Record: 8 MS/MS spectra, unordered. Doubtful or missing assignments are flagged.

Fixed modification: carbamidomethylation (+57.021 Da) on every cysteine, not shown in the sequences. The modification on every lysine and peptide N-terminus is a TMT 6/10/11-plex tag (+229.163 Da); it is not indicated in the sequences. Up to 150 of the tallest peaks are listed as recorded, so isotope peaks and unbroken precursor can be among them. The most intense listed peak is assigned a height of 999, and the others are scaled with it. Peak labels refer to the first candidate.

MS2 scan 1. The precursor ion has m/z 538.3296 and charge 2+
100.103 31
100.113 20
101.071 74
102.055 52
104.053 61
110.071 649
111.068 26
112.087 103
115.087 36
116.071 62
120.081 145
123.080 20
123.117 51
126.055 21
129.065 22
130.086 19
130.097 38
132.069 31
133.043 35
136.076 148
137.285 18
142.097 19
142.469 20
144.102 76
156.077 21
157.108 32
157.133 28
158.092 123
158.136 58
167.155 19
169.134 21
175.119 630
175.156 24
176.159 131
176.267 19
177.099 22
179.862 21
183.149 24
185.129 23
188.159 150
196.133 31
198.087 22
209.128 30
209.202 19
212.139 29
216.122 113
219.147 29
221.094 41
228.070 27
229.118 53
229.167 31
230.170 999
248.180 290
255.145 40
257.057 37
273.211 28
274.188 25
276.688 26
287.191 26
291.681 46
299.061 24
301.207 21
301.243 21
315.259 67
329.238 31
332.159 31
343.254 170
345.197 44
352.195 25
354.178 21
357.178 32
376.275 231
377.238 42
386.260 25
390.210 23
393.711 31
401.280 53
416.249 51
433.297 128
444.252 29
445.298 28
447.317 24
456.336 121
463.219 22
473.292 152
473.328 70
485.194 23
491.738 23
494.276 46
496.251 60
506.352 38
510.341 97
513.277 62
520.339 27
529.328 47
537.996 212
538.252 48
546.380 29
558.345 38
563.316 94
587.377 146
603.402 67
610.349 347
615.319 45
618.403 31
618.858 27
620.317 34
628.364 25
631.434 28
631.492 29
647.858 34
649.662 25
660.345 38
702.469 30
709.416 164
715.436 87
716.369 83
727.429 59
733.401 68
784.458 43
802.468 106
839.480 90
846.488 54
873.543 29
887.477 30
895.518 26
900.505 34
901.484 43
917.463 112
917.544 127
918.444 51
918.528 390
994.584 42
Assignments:
mz,ion
175.12,y1 +R
274.19,y2 +V
620.32,y5 +MQS
733.40,y6 +L
343.25,b1 +L
456.34,b2 +L
587.38,b3 +M
715.44,b4 +Q
802.47,b5 +S
157.11,y1-18
158.09,y1-17
716.37,y6-17
784.46,b5-18
315.26,a1
101.07,imm(Q)
104.05,imm(M)
112.09,imm(R-17)
230.17,tag ion
Proposed sequence: LLMQSVR - 80%

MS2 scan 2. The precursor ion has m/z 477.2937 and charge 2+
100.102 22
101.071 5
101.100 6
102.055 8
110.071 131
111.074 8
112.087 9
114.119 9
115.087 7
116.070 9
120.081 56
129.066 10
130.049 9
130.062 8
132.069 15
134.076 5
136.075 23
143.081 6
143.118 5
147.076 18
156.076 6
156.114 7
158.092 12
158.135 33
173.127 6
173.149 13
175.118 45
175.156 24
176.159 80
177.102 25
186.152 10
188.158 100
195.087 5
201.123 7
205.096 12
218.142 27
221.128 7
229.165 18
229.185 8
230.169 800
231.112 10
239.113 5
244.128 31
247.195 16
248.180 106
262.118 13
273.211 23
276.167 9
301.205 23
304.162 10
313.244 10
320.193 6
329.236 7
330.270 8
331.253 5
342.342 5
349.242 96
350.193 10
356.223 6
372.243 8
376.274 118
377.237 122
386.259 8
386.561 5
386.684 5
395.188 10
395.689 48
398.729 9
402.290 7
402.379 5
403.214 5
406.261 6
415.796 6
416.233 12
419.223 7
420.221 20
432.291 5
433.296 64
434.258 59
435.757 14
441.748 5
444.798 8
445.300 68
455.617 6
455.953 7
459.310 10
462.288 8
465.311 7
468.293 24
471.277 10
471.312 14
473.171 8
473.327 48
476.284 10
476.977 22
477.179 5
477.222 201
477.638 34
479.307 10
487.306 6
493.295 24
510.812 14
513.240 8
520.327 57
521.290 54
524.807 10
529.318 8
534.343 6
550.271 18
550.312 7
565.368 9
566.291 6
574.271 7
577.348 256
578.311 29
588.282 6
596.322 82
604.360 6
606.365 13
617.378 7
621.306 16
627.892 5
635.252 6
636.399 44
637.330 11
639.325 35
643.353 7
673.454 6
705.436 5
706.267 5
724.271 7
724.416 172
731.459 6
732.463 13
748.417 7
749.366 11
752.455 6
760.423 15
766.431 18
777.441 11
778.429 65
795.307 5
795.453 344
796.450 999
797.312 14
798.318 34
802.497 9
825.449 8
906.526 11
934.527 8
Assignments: no assignments
Proposed sequence: none found

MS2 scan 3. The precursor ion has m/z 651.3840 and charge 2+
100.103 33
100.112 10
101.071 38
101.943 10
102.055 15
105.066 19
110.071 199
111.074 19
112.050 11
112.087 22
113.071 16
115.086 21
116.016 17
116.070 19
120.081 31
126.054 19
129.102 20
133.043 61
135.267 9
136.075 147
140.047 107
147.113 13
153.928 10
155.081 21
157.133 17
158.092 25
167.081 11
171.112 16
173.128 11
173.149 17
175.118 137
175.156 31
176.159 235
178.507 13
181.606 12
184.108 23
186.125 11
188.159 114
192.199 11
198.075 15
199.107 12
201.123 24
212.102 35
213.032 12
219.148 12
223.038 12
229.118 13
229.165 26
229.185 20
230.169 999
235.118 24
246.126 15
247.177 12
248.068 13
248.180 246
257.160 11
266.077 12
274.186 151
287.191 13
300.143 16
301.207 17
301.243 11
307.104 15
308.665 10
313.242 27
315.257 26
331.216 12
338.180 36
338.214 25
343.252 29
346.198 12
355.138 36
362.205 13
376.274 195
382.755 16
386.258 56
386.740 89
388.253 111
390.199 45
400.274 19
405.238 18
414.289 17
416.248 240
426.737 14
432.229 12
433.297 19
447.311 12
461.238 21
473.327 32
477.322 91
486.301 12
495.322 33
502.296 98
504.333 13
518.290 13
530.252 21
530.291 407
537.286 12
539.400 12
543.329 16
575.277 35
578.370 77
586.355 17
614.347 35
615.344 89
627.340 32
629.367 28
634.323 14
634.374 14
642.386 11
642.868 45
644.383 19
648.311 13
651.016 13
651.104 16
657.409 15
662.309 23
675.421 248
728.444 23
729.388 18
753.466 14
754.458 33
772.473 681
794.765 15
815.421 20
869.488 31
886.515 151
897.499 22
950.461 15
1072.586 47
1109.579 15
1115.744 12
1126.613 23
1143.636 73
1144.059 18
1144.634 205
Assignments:
mz,ion
376.27,y1 +K
477.32,y2 +T
578.37,y3 +T
675.42,y4 +P
338.21,y4^2
772.47,y5 +P
386.74,y5^2
886.52,y6 +N
416.25,b1 +W
530.29,b2 +N
627.34,b3 +P
657.41,y4-18
754.46,y5-18
869.49,y6-17
388.25,a1
502.30,a2
642.87,p-17^2
230.17,tag ion
Proposed sequence: WNPPTTK - 85%

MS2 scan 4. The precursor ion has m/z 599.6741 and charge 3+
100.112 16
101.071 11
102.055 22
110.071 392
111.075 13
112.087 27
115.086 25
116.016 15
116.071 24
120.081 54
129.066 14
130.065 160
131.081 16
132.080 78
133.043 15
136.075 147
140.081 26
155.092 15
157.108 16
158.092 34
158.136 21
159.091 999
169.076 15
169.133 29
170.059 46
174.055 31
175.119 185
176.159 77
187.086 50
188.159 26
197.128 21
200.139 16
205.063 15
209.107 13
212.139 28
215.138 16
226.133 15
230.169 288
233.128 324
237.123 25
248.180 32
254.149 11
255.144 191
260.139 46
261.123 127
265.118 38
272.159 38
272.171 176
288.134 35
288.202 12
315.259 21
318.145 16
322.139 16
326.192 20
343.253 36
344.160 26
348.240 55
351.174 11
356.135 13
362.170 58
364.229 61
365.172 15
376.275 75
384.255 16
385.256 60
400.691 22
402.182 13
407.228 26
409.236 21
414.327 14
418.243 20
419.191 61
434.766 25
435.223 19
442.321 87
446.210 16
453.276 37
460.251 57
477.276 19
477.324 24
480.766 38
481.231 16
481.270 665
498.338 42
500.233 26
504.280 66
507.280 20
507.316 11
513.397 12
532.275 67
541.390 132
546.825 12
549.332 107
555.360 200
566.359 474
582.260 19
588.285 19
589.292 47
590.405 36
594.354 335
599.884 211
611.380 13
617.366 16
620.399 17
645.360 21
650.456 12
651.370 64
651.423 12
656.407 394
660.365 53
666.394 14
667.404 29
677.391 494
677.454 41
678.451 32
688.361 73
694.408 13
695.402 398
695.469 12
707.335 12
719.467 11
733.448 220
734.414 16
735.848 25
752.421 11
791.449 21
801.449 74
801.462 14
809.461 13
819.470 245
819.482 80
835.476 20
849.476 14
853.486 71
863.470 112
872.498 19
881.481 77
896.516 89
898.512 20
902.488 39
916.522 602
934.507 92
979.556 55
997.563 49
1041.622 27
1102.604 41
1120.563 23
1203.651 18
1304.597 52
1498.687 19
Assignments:
mz,ion
175.12,y1 +R
272.17,y2 +P
385.26,y3 +I
498.34,y4 +I
555.36,y5 +G
656.41,y6 +T
819.47,y7 +Y
916.52,y8 +P
1102.60,y9 +W
1203.65,y10 +T
481.27,b2 +HN
594.35,b3 +I
695.40,b4 +T
881.48,b5 +W
157.11,y1-18
158.09,y1-17
255.14,y2-17
801.46,y7-18
898.51,y8-18
677.39,b4-18
863.47,b5-18
480.77,b6-18^2
453.28,a2
566.36,a3
667.40,a4
853.49,a5
197.13,int. IT-18
215.14,int. IT
233.13,int. PY-28
237.12,int. YT-28
254.15,int. TGI-18
260.14,int. TW-28
261.12,int. PY
265.12,int. YT
272.16,int. TGI
288.13,int. TW
322.14,int. YTG
344.16,int. PYT-18
362.17,int. PYT
419.19,int. PYTG
435.22,int. YTGI
532.28,int. PYTGI
645.36,int. PYTGII
110.07,imm(H)
112.09,imm(R-17)
136.08,imm(Y)
159.09,imm(W)
230.17,tag ion
111.08,imm(H) 13C
Proposed sequence: HNITWPYTGIIPR - 99%

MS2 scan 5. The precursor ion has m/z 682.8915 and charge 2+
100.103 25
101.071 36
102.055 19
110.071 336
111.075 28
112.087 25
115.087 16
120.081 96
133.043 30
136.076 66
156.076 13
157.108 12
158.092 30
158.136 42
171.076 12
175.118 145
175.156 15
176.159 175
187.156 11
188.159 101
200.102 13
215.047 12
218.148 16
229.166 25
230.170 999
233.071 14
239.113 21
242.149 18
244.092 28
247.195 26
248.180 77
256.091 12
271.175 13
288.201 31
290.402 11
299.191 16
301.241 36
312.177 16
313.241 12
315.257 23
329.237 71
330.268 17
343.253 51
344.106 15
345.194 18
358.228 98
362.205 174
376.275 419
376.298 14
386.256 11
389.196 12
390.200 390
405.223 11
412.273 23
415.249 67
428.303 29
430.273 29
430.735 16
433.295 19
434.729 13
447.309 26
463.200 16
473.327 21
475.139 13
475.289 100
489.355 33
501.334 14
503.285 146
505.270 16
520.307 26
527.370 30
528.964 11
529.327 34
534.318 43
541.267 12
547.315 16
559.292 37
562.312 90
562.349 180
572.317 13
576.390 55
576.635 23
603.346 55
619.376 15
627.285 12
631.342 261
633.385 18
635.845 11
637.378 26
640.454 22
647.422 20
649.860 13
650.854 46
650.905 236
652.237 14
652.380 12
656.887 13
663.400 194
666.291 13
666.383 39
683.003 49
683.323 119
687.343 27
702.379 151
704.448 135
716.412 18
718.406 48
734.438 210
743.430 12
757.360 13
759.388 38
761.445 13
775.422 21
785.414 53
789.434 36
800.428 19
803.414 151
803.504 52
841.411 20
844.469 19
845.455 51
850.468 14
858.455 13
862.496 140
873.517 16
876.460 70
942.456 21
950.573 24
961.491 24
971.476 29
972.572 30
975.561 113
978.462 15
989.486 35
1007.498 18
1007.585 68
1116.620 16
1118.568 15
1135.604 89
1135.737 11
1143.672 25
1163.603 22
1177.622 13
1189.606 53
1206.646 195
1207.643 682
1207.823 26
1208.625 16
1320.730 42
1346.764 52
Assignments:
mz,ion
376.28,y1 +K
562.35,y2 +W
663.40,y3 +T
734.44,y4 +A
862.50,y5 +Q
390.20,b1 +C
503.29,b2 +I
631.34,b3 +Q
702.38,b4 +A
785.41,b5-18
362.21,a1
475.29,a2
603.35,a3
101.07,imm(Q)
133.04,imm(C(cam))
230.17,tag ion
Proposed sequence: CIQATWK - 90%

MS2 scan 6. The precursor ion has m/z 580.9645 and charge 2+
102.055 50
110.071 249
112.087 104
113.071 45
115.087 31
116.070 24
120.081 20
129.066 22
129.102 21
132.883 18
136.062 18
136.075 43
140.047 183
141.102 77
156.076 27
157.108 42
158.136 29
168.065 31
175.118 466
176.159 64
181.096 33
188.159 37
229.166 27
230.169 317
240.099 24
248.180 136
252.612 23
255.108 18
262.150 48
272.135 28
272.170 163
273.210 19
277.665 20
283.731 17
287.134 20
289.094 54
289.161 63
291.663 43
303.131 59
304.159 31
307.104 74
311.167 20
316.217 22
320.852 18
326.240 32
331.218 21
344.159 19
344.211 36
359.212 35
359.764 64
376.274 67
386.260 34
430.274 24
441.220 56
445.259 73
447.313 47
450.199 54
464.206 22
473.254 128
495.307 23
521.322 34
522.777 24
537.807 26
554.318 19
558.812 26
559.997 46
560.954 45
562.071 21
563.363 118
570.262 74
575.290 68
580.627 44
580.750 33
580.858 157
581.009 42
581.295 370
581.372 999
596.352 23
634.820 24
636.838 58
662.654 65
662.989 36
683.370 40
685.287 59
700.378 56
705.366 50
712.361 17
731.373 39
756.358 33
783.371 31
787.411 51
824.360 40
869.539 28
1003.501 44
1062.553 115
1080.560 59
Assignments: no assignments
Proposed sequence: no peptide assigned

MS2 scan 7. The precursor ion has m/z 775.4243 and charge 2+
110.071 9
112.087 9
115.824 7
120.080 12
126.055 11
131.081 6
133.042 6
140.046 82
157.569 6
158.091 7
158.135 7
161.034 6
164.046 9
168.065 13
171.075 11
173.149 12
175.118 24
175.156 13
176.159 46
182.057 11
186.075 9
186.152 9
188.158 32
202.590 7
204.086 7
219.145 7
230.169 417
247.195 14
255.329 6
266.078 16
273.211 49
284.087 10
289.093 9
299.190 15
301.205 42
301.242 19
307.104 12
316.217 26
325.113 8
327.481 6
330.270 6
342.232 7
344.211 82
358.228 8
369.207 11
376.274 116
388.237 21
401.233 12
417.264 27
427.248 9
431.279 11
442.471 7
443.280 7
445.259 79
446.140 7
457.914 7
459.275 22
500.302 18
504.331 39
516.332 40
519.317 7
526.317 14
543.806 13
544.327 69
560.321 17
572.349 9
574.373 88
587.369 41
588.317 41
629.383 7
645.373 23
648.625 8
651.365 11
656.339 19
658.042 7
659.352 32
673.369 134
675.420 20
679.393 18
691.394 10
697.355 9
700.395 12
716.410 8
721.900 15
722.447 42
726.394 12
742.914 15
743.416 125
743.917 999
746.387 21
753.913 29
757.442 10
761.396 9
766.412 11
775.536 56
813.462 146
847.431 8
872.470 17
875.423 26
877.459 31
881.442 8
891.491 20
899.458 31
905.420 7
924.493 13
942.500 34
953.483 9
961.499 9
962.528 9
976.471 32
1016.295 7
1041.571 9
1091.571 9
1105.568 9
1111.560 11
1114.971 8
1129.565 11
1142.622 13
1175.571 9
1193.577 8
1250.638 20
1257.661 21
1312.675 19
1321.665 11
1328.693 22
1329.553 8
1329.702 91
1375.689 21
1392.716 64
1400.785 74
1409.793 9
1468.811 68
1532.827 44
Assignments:
mz,ion
376.27,y1 +K
504.33,y2 +Q
651.37,y3 +M[Oxidation]
877.46,y5 +PE
1105.57,y7 +VE
344.21,b1 +N
445.26,b2 +T
544.33,b3 +V
673.37,b4 +E
899.46,b6 +PE
587.37,y3-64
716.41,y4-64
813.46,y5-64
942.50,y6-64
1041.57,y7-64
1142.62,y8-64
427.25,b2-18
526.32,b3-18
656.34,b4-17
316.22,a1
417.26,a2
516.33,a3
645.37,a4
743.42,p-64^2
766.41,p-18^2
230.17,tag ion
Proposed sequence: NTVEPEM[Oxidation]QK - 70%

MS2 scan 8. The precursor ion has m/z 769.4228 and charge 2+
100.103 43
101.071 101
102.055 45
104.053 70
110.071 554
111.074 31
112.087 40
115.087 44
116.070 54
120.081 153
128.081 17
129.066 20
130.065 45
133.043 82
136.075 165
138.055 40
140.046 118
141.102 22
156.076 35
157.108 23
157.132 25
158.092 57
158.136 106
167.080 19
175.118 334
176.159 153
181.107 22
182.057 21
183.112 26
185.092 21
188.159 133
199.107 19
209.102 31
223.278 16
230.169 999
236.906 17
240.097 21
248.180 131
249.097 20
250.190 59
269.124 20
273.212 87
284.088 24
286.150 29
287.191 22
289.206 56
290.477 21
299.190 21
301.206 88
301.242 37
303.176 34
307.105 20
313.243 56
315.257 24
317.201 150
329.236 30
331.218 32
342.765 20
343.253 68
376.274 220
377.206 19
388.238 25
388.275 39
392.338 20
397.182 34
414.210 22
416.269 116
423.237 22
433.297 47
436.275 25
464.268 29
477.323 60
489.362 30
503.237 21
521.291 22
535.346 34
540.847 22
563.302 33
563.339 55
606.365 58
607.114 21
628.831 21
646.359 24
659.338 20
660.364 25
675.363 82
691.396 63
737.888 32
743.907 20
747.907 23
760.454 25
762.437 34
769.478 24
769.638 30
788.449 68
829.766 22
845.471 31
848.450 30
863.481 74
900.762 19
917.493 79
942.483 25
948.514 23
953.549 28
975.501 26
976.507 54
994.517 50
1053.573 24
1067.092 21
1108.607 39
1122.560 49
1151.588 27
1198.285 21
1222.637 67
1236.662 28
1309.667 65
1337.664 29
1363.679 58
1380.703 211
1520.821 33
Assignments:
mz,ion
175.12,y1 +R
303.18,y2 +Q
675.36,y5 +MLQ
975.50,y8 +QAT
1122.56,y9 +F
317.20,b1 +S
416.27,b2 +V
563.34,b3 +F
691.40,b4 +Q
762.44,b5 +A
863.48,b6 +T
994.52,b7 +M
157.11,y1-18
158.09,y1-17
286.15,y2-17
414.21,y3-17
845.47,b6-18
976.51,b7-18
289.21,a1
388.28,a2
535.35,a3
101.07,imm(Q)
104.05,imm(M)
112.09,imm(R-17)
120.08,imm(F)
230.17,tag ion
Proposed sequence: SVFQATMLQQR - 95%

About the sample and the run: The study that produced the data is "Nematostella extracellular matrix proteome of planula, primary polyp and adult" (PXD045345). Organism of origin: Nematostella vectensis. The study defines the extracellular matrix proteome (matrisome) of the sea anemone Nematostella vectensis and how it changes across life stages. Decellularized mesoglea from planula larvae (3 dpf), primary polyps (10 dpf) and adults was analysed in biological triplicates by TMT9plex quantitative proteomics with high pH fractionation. enzyme=trypsin. The experiment used Q Exactive as its mass spectrometer.